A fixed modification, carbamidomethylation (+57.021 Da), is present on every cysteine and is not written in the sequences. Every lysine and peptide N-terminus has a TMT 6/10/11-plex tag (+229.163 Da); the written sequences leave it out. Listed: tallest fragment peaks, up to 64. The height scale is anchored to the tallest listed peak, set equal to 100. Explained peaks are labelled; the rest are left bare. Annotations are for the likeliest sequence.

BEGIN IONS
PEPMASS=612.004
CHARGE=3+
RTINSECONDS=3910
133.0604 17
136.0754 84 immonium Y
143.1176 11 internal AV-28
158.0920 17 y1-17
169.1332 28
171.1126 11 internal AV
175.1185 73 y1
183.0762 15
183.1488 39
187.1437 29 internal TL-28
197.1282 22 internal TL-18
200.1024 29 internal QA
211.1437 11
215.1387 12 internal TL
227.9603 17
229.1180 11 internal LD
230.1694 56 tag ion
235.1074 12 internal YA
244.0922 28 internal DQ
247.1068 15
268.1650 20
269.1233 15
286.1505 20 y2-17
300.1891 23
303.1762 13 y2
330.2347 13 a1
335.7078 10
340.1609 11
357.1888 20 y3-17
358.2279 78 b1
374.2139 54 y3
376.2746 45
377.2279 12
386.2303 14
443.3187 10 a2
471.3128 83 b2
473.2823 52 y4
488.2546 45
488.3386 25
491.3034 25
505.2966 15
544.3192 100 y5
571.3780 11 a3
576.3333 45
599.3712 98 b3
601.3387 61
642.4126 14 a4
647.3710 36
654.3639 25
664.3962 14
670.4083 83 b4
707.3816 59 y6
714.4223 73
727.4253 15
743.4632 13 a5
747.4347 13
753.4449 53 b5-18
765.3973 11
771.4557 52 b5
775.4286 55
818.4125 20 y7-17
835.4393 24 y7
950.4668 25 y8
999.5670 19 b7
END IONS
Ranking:
1. QLQATLDQYAVAQR [99%]
Calculated monoisotopic mass: 1832.9948 Da
Share of listed intensity explained: 64%
Backbone bonds with an ion: 13 of 13
Protein match: Paramyosin, long form (Prm, P35415)

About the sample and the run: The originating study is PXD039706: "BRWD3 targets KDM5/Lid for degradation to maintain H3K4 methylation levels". The origin of the sample is Drosophila melanogaster. Conditions of this sample: material: embryos; time: 18-24 h after egg laying; extract: anti-HA immunoprecipitation; mixed conditions: BRWD3-HA IP and Oregon-R control IP, 3 replicates each. Proteins were digested with trypsin. Note that the data were acquired on Orbitrap Fusion with HCD fragmentation.